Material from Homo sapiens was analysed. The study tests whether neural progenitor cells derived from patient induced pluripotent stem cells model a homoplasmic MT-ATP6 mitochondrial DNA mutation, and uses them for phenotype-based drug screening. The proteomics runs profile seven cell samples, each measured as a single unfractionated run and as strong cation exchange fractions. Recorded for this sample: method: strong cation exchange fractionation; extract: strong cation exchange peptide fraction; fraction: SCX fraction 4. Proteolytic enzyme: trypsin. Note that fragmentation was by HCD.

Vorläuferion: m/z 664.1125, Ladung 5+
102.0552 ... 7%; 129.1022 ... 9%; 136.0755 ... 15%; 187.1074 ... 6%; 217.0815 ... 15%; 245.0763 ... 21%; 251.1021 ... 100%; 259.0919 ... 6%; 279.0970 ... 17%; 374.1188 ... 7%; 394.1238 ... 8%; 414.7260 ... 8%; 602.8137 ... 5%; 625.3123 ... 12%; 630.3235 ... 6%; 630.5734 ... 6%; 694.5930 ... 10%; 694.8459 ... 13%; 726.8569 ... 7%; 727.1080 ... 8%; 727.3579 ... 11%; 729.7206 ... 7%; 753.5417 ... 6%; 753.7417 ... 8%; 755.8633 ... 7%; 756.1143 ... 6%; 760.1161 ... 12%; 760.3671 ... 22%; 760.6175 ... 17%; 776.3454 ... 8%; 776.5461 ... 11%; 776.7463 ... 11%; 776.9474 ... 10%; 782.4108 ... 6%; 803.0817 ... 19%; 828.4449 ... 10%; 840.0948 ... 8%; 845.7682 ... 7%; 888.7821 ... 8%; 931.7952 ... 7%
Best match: DYDEEEQGYDSEKEKKEEKKPIETGSPK at M+1
Confidence: 85%
Next best: DYDEEEQ[Deamidated]GYDSEKEKKEEKKPIETGSPK - 5%
The extra dalton could be deamidation or an isotope peak.
Mods: none
Formula: C141H219N35O57
Calculated monoisotopic mass: 3314.5314 Da
Share of listed intensity explained: 56%
Bond coverage: 8 of 27
Source protein: Serine/arginine-rich splicing factor 11 (SRSF11, Q05519)
Protein positions: 424-451
What each peak is under the best match:
- y_8, 828.4449
- y_8^2+, 414.7260
- y_19^3+, 729.7206
- y_21^3+, 803.0817
- y_22^3+, 845.7682
- y_23^3+, 888.7821
- y_24^3+, 931.7952
- b_2, 279.0970
- b_3, 394.1238
- y_1-H2O, 129.1022
- a_2, 251.1021
- int SE, 217.0815
- int DE, 245.0763
- int EE, 259.0919
- int DEE, 374.1188
- imm. E, 102.0552
- imm. Y, 136.0755